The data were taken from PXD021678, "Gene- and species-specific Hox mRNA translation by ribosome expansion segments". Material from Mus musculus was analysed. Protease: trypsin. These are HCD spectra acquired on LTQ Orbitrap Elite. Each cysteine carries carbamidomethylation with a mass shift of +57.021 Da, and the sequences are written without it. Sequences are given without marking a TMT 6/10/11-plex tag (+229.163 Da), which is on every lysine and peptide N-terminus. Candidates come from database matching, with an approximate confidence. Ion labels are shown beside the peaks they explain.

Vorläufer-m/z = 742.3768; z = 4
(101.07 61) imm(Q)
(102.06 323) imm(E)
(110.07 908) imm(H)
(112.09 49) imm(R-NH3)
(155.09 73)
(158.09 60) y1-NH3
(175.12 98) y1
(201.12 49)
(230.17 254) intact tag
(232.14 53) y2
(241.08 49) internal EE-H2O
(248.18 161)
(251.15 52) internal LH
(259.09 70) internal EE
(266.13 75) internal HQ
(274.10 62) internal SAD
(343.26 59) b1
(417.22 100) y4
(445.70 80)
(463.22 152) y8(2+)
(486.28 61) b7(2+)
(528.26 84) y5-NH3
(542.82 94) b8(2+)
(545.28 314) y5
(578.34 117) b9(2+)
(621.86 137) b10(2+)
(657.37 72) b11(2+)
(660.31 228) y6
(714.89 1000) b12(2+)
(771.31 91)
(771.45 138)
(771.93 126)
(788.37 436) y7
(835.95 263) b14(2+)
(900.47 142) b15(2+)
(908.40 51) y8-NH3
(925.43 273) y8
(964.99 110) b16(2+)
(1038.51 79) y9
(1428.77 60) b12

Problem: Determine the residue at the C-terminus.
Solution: Arginine, i.e. R.

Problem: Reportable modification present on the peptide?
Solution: None to report.

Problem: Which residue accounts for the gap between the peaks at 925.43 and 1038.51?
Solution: The difference is 113.08, which corresponds to leucine or isoleucine (L/I), residue mass 113.08.

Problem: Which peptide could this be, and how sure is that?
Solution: LANRESALASADLEEELHQDQGQGR
Match confidence: 0.99